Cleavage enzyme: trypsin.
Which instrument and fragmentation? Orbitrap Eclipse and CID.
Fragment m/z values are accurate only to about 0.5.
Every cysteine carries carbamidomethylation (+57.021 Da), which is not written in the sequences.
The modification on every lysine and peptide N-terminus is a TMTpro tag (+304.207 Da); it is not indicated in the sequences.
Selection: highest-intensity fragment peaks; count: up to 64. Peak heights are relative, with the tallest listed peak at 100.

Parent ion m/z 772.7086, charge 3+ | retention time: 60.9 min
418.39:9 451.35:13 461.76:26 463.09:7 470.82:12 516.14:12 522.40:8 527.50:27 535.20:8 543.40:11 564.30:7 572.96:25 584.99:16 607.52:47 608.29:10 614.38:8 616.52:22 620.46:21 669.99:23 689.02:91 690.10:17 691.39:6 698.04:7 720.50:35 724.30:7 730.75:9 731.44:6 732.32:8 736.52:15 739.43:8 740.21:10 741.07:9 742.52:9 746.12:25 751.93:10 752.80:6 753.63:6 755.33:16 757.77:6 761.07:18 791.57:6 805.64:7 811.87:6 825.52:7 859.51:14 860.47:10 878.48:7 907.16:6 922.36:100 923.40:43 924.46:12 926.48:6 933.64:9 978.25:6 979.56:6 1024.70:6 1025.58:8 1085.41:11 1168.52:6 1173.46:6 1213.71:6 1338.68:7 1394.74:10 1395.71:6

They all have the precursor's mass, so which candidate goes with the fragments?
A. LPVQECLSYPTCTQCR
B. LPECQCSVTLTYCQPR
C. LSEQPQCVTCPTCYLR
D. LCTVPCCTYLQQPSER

Option A. For the b and y ions, the match counts are 12 for A, 1 for B, 4 for C and 2 for D.

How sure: almost certain
Matched peaks:
mz,ion
463.09,y3
564.30,y4
724.30,y5
922.36,y7
461.76,y7^2+
1085.41,y8
543.40,y8^2+
418.39,b1
614.38,b3
742.52,b4
572.96,b7^2+
616.52,b8^2+
1394.74,b9
698.04,b9^2+
1213.71,b8-H2O
607.52,b8-H2O^2+
689.02,b9-H2O^2+
923.40,y7 13C
1395.71,b9 13C